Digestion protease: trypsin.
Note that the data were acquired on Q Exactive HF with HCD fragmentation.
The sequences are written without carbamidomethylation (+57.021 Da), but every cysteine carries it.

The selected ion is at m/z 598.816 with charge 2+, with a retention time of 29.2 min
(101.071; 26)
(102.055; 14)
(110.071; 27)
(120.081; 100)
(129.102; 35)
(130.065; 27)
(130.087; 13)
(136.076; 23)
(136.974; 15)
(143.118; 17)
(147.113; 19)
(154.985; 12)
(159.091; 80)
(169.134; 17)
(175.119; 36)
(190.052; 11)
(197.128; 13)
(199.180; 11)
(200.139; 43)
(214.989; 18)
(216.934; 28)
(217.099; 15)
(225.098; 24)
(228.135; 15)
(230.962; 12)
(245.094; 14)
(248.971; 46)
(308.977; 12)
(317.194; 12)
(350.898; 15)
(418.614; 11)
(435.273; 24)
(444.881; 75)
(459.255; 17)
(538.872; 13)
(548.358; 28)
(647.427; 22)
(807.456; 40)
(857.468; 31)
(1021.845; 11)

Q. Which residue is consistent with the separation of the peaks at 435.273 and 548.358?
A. Peak-to-peak difference 113.085; matches leucine or isoleucine (L/I), residue mass 113.084.

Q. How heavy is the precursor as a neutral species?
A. Using (m/z − 1.00728) × 2, the mass is 1195.617 Da.

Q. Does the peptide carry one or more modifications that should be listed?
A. No.

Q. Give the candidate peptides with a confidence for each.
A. FNQCVIFLR, high

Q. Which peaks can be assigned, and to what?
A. 175.119 is y(1)+, 435.273 is y(3)+, 548.358 is y(4)+, 647.427 is y(5)+, 807.456 is y(6)+, 245.094 is b(2)-NH3+, 101.071 is imm. Q, 120.081 is imm. F

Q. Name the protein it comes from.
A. RNA helicase (H312_01714, A0A059F1M6), residues 263 to 271.